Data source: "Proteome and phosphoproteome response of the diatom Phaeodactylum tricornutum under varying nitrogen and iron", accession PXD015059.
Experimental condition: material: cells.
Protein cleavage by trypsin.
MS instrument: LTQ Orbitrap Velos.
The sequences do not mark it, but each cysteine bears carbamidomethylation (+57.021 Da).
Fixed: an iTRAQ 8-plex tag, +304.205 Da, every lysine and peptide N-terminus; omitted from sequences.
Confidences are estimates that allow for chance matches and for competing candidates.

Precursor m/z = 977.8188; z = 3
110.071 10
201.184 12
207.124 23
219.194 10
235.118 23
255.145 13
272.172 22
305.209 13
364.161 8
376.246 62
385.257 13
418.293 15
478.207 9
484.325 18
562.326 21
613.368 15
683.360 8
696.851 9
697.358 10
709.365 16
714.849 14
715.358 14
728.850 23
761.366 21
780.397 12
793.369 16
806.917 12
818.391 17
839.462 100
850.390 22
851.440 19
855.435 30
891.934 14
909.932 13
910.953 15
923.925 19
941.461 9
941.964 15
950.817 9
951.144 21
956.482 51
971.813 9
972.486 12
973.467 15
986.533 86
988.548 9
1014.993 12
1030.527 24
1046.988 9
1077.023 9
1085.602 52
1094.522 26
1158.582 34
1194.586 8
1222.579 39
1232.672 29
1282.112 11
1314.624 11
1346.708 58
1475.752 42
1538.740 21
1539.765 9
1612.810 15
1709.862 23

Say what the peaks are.
272.172 → y2+
385.257 → y3+
484.325 → y4+
613.368 → y5+
839.462 → y7+
986.533 → y8+
1085.602 → y9+
1232.672 → y10+
1346.708 → y11+
1475.752 → y12+
1612.810 → y13+
806.917 → y13++
1709.862 → y14+
855.435 → y14++
376.246 → b1+
562.326 → b2+
709.365 → b3+
780.397 → b4+
851.440 → b5+
1094.522 → b7+
1222.579 → b8+
728.850 → b10++
793.369 → b11++
850.390 → b12++
923.925 → b13++
973.467 → b14++
1046.988 → b15++
255.145 → y2-NH3+
910.953 → y15-NH3++
1030.527 → b7-CH4SO+
1158.582 → b8-CH4SO+
1194.586 → a8+
956.482 → parent-CH4SO+++
971.813 → parent-H2O+++
207.124 → int PH-CO
235.118 → int PH
364.161 → int PHE
478.207 → int DQPH
110.071 → Imm-H

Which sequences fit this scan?
AWM(+15.99)AAQDQPHENFVFPEEVLPR (99%)

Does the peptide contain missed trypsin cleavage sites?
Zero.